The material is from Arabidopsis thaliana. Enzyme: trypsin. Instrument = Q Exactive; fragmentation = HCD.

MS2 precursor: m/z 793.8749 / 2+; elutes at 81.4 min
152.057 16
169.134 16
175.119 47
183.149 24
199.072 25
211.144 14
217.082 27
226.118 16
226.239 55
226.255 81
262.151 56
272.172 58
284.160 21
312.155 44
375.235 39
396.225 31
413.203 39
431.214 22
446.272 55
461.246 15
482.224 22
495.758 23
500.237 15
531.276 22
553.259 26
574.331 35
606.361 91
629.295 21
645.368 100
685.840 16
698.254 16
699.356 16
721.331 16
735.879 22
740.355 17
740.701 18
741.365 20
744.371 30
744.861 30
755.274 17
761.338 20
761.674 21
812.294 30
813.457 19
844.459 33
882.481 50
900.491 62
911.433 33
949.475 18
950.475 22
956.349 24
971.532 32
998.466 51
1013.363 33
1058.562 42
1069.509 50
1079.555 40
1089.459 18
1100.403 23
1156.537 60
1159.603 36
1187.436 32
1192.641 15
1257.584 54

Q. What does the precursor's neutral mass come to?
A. That works out to 1585.735 Da: (m/z − 1.00728) × 2.

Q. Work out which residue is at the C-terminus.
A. Arginine (R).

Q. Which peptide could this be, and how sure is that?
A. ESITSASS(+79.97)VAQALSR, 99%

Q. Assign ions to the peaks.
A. 175.119 -> y1, 262.151 -> y2, 375.235 -> y3, 446.272 -> y4, 574.331 -> y5, 645.368 -> y6, 911.433 -> y8, 998.466 -> y9, 1069.509 -> y10, 1156.537 -> y11, 1257.584 -> y12, 629.295 -> y12^2, 685.840 -> y13^2, 217.082 -> b2, 431.214 -> b4, 813.457 -> y8-98, 900.491 -> y9-98, 971.532 -> y10-98, 1058.562 -> y11-98, 1159.603 -> y12-98, 199.072 -> b2-18, 312.155 -> b3-18, 413.203 -> b4-18, 500.237 -> b5-18

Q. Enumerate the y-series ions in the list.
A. y1, y2, y3, y4, y5, y6, y8, y9, y10, y11, y12 and y13.

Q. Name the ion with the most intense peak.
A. The peak at m/z 645.368 is assigned to y6, which represents the last 6 residues (AQALSR), charge 1+.